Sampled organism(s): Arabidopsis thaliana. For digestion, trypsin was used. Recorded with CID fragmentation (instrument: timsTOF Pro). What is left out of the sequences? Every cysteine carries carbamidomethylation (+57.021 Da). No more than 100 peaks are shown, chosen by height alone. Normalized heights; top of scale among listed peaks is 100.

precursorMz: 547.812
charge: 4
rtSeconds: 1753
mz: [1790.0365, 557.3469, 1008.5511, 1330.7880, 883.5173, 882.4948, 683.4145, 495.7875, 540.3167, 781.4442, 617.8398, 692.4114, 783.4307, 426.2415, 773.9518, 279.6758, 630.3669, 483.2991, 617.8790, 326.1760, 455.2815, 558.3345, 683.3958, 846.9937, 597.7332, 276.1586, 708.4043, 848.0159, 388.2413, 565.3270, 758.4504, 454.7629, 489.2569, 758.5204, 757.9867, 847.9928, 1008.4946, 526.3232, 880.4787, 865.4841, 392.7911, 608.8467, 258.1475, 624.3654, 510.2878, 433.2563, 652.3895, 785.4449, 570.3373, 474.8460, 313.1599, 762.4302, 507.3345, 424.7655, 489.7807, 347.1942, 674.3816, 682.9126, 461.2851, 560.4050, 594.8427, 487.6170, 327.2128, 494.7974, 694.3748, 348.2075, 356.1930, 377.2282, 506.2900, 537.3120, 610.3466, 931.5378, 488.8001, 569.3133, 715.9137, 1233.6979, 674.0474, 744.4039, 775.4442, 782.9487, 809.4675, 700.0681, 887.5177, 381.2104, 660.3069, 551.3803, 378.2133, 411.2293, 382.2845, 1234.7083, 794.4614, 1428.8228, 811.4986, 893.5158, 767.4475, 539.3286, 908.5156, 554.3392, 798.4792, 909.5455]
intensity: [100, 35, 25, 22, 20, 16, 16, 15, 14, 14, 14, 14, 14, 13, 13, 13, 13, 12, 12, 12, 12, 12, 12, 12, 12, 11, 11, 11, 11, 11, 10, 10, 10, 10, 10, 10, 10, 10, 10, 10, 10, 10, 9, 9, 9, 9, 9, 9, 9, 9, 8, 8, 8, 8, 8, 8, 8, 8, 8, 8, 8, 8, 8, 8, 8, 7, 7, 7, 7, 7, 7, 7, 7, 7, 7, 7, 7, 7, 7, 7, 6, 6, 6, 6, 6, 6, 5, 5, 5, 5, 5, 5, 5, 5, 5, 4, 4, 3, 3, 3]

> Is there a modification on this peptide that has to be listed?
None to report.

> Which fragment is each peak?
276.1586	y2 +EK
347.1942	y3 +A
785.4449	y7
882.4948	y8 +P
782.9487	y14^2
846.9937	y15^2 +K
1790.0365	y16 +P
630.3669	y17^3 +V
624.3654	b6
506.2900	b14^3
258.1475	y2-18
539.3286	y5-18
767.4475	y7-18
865.4841	y8-17
381.2104	b4-18
411.2293	int. PIAE

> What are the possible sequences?
  AVEVPKEAPKEKPLDPIAEK (confident, 99%)